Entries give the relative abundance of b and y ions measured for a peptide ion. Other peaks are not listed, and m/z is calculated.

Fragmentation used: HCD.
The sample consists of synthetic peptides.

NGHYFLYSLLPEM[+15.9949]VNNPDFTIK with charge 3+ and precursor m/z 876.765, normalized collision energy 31
[147.113] 33.9 <y1>; [260.197] 21.1 <y2>
[309.131] 34.3 <b3>; [361.245] 28.6 <y3>
[472.194] 35.4 <b4>; [491.725] 19.7 <b8++>
[508.313] 19.5 <y4>; [619.262] 58.4 <b5>
[710.842] 74.7 <y12++>; [720.393] 75.1 <y6>
[732.346] 100.0 <b6>; [834.436] 32.1 <y7>
[867.443] 17.9 <y15++>; [895.410] 48.9 <b7>
[948.479] 62.3 <y8>; [982.442] 52.7 <b8>
[1047.547] 29.4 <y9>; [1095.526] 66.6 <b9>
[1194.582] 28.2 <y10>; [1208.610] 46.0 <b10>
[1420.678] 62.4 <y12>

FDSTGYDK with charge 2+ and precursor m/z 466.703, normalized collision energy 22
[147.113] 3.4 <y1>; [262.140] 4.5 <y2>
[263.103] 49.2 <b2>; [335.656] 1.1 <y6++>
[350.135] 5.2 <b3>; [425.203] 1.9 <y3>
[451.182] 0.5 <b4>; [482.225] 16.2 <y4>
[508.204] 0.4 <b5>; [583.272] 13.4 <y5>
[670.304] 100.0 <y6>; [785.331] 47.4 <y7>

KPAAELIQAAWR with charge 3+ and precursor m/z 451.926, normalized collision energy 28
[175.119] 11.2 <y1>; [216.621] 2.3 <y3++>
[226.155] 1.5 <b2>; [249.140] 0.6 <b5++>
[252.140] 1.9 <y4++>; [297.192] 1.2 <b3>
[305.682] 1.3 <b6++>; [316.169] 3.1 <y5++>
[361.198] 11.2 <y2>; [368.229] 2.3 <b4>
[372.711] 1.4 <y6++>; [426.253] 1.4 <b8++>
[432.235] 21.3 <y3>; [461.771] 0.9 <b9++>
[497.272] 18.4 <b5>; [503.272] 58.9 <y4>
[610.356] 100.0 <b6>; [631.331] 66.0 <y5>
[723.440] 21.5 <b7>; [744.415] 3.0 <y6>
[851.499] 2.8 <b8>

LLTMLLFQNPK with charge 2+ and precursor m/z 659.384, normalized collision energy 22
[147.113] 1.6 <y1>; [227.175] 47.5 <b2>
[244.166] 18.1 <y2>; [328.223] 31.5 <b3>
[358.208] 36.0 <y3>; [430.255] 3.7 <y7++>
[459.264] 28.1 <b4>; [486.267] 27.6 <y4>
[495.776] 3.5 <y8++>; [546.299] 33.5 <y9++>
[572.348] 41.1 <b5>; [602.842] 4.6 <y10++>
[633.336] 100.0 <y5>; [685.432] 26.7 <b6>
[746.420] 87.6 <y6>; [832.500] 6.2 <b7>
[859.504] 51.5 <y7>; [960.559] 7.9 <b8>
[990.544] 25.0 <y8>; [1074.602] 5.8 <b9>
[1091.592] 58.5 <y9>; [1171.654] 0.3 <b10>
[1204.676] 2.2 <y10>

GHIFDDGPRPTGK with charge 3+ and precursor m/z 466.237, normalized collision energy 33
[147.113] 28.4 <y1>; [195.088] 100.0 <b2>
[204.134] 10.8 <y2>; [308.172] 23.6 <b3>
[356.709] 43.8 <y7++>; [402.235] 5.0 <y4>
[414.222] 15.5 <y8++>; [471.736] 8.3 <y9++>
[498.238] 3.3 <b9++>; [545.270] 37.5 <y10++>
[570.267] 4.7 <b5>; [597.289] 3.9 <b11++>
[601.812] 15.7 <y11++>; [655.389] 4.0 <y6>
[685.294] 6.0 <b6>; [712.410] 15.5 <y7>
[827.437] 9.2 <y8>; [942.464] 15.8 <y9>
[1089.532] 5.8 <y10>

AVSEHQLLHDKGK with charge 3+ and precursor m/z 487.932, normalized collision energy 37
[147.113] 18.9 <y1>; [171.113] 79.5 <b2>
[204.134] 100.0 <y2>; [258.145] 9.1 <b3>
[292.661] 17.1 <y5++>; [332.229] 98.2 <y3>
[349.203] 2.5 <y6++>; [383.198] 1.6 <b7++>
[405.745] 1.5 <y7++>; [447.256] 67.4 <y4>
[469.775] 4.7 <y8++>; [524.246] 6.6 <b5>
[538.304] 99.8 <y9++>; [565.783] 1.4 <b10++>
[584.315] 95.9 <y5>; [602.825] 10.2 <y10++>
[646.341] 92.1 <y11++>; [652.305] 19.6 <b6>
[695.875] 8.6 <y12++>; [697.399] 52.2 <y6>
[765.389] 11.7 <b7>; [810.483] 53.4 <y7>
[878.473] 3.7 <b8>; [938.542] 27.9 <y8>
[1075.601] 10.1 <y9>

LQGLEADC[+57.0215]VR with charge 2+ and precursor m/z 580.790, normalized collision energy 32
[175.119] 6.0 <y1>; [242.150] 29.1 <b2>
[274.187] 1.8 <y2>; [299.171] 21.4 <b3>
[412.255] 1.1 <b4>; [431.708] 0.6 <y7++>
[434.218] 14.3 <y3>; [524.248] 2.0 <y9++>
[541.298] 0.2 <b5>; [549.245] 10.3 <y4>
[620.282] 26.1 <y5>; [749.325] 32.8 <y6>
[862.409] 9.0 <y7>; [919.430] 100.0 <y8>
[1047.489] 2.6 <y9>

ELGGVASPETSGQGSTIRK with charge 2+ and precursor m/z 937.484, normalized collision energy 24
[243.134] 3.8 <b2>; [303.214] 6.6 <y2>
[357.177] 7.2 <b4>; [456.245] 17.2 <b5>
[527.282] 13.5 <b6>; [614.314] 25.3 <b7>
[630.831] 16.3 <y12++>; [661.399] 8.5 <y6>
[674.347] 11.9 <y13++>; [709.865] 14.7 <y14++>
[759.400] 7.1 <y15++>; [787.910] 6.7 <y16++>
[816.421] 38.8 <y17++>; [840.410] 3.3 <b9>
[846.479] 9.5 <y8>; [864.432] 6.7 <b18++>
[872.963] 14.9 <y18++>; [933.511] 13.0 <y9>
[1034.559] 16.7 <y10>; [1260.654] 100.0 <y12>
[1347.686] 49.6 <y13>; [1418.723] 39.2 <y14>

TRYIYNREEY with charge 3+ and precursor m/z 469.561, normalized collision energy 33
[182.081] 80.7 <y1>; [258.156] 36.5 <b2>
[421.219] 61.1 <b3>; [484.259] 22.2 <b7++>
[534.303] 100.0 <b4>; [548.780] 27.0 <b8++>
[596.267] 16.2 <y4>; [613.302] 54.8 <b9++>
[653.315] 4.3 <y9++>; [697.367] 12.7 <b5>
[710.310] 75.6 <y5>; [811.410] 5.8 <b6>
[873.374] 27.7 <y6>

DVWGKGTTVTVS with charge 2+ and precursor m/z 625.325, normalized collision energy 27
[106.050] 8.1 <y1>; [205.118] 82.2 <y2>
[215.103] 86.0 <b2>; [306.166] 25.9 <y3>
[401.182] 25.3 <b3>; [423.211] 5.4 <b8++>
[458.203] 11.0 <b4>; [472.745] 9.4 <b9++>
[506.282] 1.8 <y5>; [518.277] 17.6 <y10++>
[523.269] 55.5 <b10++>; [572.803] 6.7 <b11++>
[586.298] 10.7 <b5>; [643.320] 4.7 <b6>
[744.367] 19.5 <b7>; [792.446] 4.8 <y8>
[845.415] 50.8 <b8>; [849.468] 37.5 <y9>
[944.484] 62.7 <b9>; [1035.547] 39.3 <y10>
[1045.531] 100.0 <b10>; [1144.600] 2.6 <b11>

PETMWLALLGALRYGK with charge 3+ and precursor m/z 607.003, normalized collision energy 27
[147.113] 34.8 <y1>; [204.134] 7.6 <y2>
[227.103] 33.1 <b2>; [382.724] 18.0 <y7++>
[439.266] 27.6 <y8++>; [531.327] 12.0 <y10++>
[587.869] 13.5 <y11++>; [636.383] 12.2 <y5>
[645.270] 7.7 <b5>; [680.909] 19.2 <y12++>
[746.429] 26.3 <y13++>; [758.354] 14.6 <b6>
[764.441] 100.0 <y7>; [796.953] 93.9 <y14++>
[829.391] 40.4 <b7>; [861.474] 43.9 <y15++>
[877.525] 31.2 <y8>; [942.475] 18.2 <b8>
[990.609] 10.9 <y9>; [1061.647] 11.5 <y10>

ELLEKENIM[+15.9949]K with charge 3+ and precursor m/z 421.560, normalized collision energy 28
[147.113] 14.4 <y1>; [204.120] 0.8 <y3++>
[243.134] 26.2 <b2>; [294.148] 19.8 <y2>
[371.703] 1.7 <b6++>; [389.710] 57.5 <y6++>
[407.232] 9.9 <y3>; [454.231] 64.4 <y7++>
[485.266] 2.4 <b8++>; [510.773] 100.0 <y8++>
[521.275] 13.5 <y4>; [567.315] 4.9 <y9++>
[650.318] 22.7 <y5>; [778.413] 16.5 <y6>
[856.441] 0.5 <b7>; [907.455] 4.8 <y7>

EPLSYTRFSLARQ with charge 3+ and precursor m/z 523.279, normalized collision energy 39
[147.076] 9.7 <y1>; [227.103] 1.4 <b2>
[244.153] 0.2 <y4++>; [303.178] 2.8 <y2>
[374.215] 8.6 <y3>; [439.254] 6.4 <y7++>
[487.299] 8.3 <y4>; [489.778] 31.7 <y8++>
[571.309] 39.5 <y9++>; [574.331] 14.7 <y5>
[597.811] 1.1 <b10++>; [614.825] 100.0 <y10++>
[671.367] 40.3 <y11++>; [711.380] 0.5 <b12++>
[719.894] 2.2 <y12++>; [721.399] 16.2 <y6>